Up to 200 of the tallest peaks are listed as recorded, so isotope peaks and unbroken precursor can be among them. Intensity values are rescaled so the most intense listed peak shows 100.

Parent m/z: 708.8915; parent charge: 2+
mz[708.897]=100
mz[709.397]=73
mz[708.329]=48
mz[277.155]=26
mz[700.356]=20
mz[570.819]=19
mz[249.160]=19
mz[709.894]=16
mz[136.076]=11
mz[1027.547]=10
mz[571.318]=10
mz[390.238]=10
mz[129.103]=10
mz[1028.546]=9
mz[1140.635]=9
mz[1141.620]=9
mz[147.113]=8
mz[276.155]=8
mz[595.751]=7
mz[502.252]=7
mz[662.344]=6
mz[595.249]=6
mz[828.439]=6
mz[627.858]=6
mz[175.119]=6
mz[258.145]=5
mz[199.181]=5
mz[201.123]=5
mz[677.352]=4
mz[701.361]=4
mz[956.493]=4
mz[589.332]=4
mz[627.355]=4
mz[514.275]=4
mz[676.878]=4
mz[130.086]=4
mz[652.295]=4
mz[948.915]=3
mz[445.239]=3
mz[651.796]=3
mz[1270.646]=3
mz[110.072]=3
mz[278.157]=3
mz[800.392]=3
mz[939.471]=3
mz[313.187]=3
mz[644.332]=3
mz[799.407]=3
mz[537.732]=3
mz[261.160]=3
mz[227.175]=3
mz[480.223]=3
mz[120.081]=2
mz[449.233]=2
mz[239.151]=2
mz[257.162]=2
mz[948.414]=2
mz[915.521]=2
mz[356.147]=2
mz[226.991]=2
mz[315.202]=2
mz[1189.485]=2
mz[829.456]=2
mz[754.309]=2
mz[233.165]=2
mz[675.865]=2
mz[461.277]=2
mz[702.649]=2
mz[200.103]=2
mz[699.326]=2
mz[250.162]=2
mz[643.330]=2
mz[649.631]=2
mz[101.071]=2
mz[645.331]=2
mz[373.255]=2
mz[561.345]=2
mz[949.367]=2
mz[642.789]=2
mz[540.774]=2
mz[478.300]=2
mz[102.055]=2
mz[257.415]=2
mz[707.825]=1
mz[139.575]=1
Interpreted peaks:
277.155 b2
700.356 y6
570.819 y10++
249.160 a2
136.076 Y immonium
1027.547 y9
571.318 y10++ 13C
390.238 b3
129.103 y1-H2O
1028.546 y9 13C
1140.635 y10
1141.620 b10
147.113 y1
276.155 y2
502.252 y4
828.439 y7
258.145 y2-H2O
199.181 int. LL-CO
701.361 y6 13C
956.493 y8
589.332 b5
627.355 y11++
514.275 y9++
130.086 y1-NH3
1270.646 b11
278.157 b2 13C
939.471 y8-NH3
313.187 int. LAQ
227.175 int. LL
257.162 int. QK
915.521 b8
356.147 int. PEE
461.277 b4
200.103 int. AQ
250.162 a2 13C
101.071 Q immonium
102.055 E immonium
Putative IDs:
- YLLAQKPTPEEK, high
Share of listed intensity explained: 41% | Bond coverage: 9 of 11 | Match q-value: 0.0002 | Precursor neutral mass: 1415.768 Da

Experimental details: The study covers Caenorhabditis briggsae and Pristionchus pacificus. Experimental condition: material: whole animals (gravid adults); genotype: wild type; treatment: IgG control (rabbit IgG); time: adult; extract: immunoprecipitation. Protein digestion was performed with trypsin. Acquired on Q Exactive Plus with HCD.